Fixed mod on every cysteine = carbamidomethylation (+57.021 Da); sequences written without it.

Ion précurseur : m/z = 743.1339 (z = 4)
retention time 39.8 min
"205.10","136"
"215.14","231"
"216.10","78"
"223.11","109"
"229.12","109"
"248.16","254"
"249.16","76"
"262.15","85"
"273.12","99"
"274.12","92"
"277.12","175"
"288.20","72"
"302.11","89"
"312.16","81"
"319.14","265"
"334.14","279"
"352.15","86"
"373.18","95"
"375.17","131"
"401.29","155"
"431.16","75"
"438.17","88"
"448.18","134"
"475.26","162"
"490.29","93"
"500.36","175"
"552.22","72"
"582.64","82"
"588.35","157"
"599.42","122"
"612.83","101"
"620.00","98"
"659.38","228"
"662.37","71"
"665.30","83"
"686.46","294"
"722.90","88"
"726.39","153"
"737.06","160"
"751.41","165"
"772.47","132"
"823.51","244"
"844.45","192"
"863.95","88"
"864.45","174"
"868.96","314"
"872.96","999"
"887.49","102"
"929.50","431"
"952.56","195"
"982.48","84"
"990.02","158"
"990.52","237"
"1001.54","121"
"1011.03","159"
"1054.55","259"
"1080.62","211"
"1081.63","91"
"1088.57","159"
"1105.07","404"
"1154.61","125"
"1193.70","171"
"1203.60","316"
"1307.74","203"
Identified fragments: y(2) at 288.20, y(3) at 401.29, y(4) at 500.36, y(5) at 599.42, y(6) at 686.46, y(7) at 823.51, y(8) at 952.56, y(9) at 1080.62, y(10) at 1193.70, y(11) at 1307.74, y(12)++ at 722.90, y(13)++ at 751.41, y(15)++ at 844.45, y(16)++ at 872.96, y(17)++ at 929.50, y(17)+++ at 620.00, y(18)++ at 1011.03, y(19)++ at 1054.55, y(20)++ at 1105.07, y(20)+++ at 737.06, y(21)++ at 1154.61, b(2) at 215.14, y(10)-H2O++ at 588.35, y(16)-H2O++ at 863.95, y(16)-NH3++ at 864.45, b(3)-NH3 at 312.16, internal GF at 205.10, internal TN at 216.10, internal EV at 229.12, internal TNG at 273.12, internal FE at 277.12, internal NGF at 319.14, internal GFE at 334.14, internal TSY at 352.15, internal EGHN at 438.17, internal NGFE at 448.18
Proposed peptide: LTNGFEVTSYIGGEGHNLQEHSVVLIR, near certain
Mass error: +0.7 ppm
Bond coverage: 20 of 26
From protein: Small ribosomal subunit protein uS12 (rpsL, B6EPR5)
Measured neutral mass: 2968.506 Da

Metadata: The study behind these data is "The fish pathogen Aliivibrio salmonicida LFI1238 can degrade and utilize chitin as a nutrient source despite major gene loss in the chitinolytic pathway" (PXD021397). The specimen is from Aliivibrio salmonicida LFI1238. Protease used: trypsin. Tandem mass spectra were obtained on Q Exactive by means of HCD fragmentation.